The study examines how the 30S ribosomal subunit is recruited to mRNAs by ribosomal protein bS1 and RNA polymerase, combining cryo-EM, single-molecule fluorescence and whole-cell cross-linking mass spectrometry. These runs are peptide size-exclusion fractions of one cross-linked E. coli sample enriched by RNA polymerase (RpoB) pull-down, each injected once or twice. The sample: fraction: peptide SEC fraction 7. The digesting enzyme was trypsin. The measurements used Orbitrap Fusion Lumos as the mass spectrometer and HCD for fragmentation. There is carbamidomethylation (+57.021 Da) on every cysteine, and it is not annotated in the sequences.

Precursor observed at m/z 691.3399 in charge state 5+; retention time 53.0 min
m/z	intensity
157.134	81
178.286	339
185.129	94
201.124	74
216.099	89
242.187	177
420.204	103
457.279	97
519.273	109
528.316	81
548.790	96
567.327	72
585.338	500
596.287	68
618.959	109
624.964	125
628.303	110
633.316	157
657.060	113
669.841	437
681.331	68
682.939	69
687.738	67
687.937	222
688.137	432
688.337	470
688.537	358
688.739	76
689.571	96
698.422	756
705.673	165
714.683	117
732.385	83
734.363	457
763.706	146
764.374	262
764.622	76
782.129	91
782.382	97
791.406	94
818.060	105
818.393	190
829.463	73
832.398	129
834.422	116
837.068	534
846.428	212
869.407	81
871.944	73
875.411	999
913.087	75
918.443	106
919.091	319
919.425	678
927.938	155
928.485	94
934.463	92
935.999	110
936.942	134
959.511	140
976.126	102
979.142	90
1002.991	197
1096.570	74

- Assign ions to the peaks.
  {"y3 +MNR": 420.204, "y4 +V": 519.273, "y5 +N": 633.316, "y6 +V": 732.385, "y7 +N": 846.428, "y8 +L": 959.511, "y9 +H": 1096.570, "y9²⁺": 548.790, "y12²⁺ +GGQ": 669.841, "y13²⁺ +E": 734.363, "y15²⁺ +SI": 834.422, "y17²⁺ +EA": 934.463, "y18²⁺ +H": 1002.991, "y19³⁺ +H": 714.683, "y20³⁺ +F": 763.706, "y21³⁺ +Y": 818.060, "y22³⁺ +G": 837.068, "y23³⁺ +D": 875.411, "y24³⁺ +M": 919.091, "b4": 457.279, "b5 +A": 528.316, "b6 +G": 585.338, "b7 +L": 698.422, "b8 +M": 829.463, "b17²⁺": 936.942, "b17³⁺": 624.964, "b19³⁺ +IE": 705.673, "b6-H2O": 567.327, "b17-H2O²⁺": 927.938, "parent-H2O⁵⁺": 687.738, "parent-NH3⁵⁺": 687.937, "LA-CO internal": 157.134, "LA internal": 185.129, "SI internal": 201.124, "TN internal": 216.099, "parent-NH3⁵⁺ isotope": 688.137, "parent-NH3⁵⁺ 2nd isotope": 688.337, "parent-NH3⁵⁺ 3rd isotope": 688.537, "y21³⁺ isotope": 818.393, "y24³⁺ isotope": 919.425}

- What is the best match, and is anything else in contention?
  KTNLAGLMDGYFHHEASIEGGQHLNVNVMNR (0.99)